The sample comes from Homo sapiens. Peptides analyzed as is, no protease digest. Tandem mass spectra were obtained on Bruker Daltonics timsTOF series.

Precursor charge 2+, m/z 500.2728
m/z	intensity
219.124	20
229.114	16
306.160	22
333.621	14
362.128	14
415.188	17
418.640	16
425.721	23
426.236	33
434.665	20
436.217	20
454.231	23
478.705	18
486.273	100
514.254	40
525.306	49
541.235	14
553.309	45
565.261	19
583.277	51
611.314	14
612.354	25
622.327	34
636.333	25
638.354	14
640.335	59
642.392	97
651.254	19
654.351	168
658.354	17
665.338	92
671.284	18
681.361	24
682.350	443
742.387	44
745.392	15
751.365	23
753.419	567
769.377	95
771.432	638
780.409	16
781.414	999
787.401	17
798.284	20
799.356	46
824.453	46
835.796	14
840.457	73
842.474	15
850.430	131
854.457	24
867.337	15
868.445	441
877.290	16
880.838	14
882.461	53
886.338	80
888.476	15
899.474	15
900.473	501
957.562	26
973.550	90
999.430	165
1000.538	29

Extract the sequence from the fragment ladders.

The precursor, m/z 500.2728 with charge state 2+, has neutral mass 998.531 Da.

Beginning at water plus a proton (19.018), read the y ions from the C-terminus:
y(n) 642.392: +623.374 = an unassigned stretch
y(n) 771.432: +129.040 = E
y(n) 900.473: +129.041 = E
From the last y ion to the intact peptide (MH+): 99.07 = V

The b series goes from the N-terminus, and its starting value is a proton (1.007):
b2 229.114: +228.107 = perhaps D + L/I, or E + V, or M + P (order unknown)
b4 514.254: +285.140 = perhaps E + R, or V + W (order unknown)
b5 611.314: +97.060 = P
b6 682.350: +71.036 = A
b7 781.414: +99.064 = V
b8 868.445: +87.031 = S
(MH+ - H2O) less the final b ion: 113.08 = L/I

Joining the ladders at b 514.254 and y 642.392: 156.10 = R

Answer: the peptide is VEERPAVSL, with calculated mass 998.540 Da. Telling L from I takes more than these masses.

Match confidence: 0.99
Assigned peaks:
* 642.392 = y6
* 771.432 = y7
* 900.473 = y8
* 229.114 = b2
* 514.254 = b4
* 611.314 = b5
* 306.160 = b5 2+
* 682.350 = b6
* 781.414 = b7
* 868.445 = b8
* 753.419 = y7-H2O
* 882.461 = y8-H2O
* 850.430 = b8-H2O
* 425.721 = b8-H2O 2+
* 654.351 = a6
* 840.457 = a8
* 415.188 = int. EER
* 454.231 = int. ERPA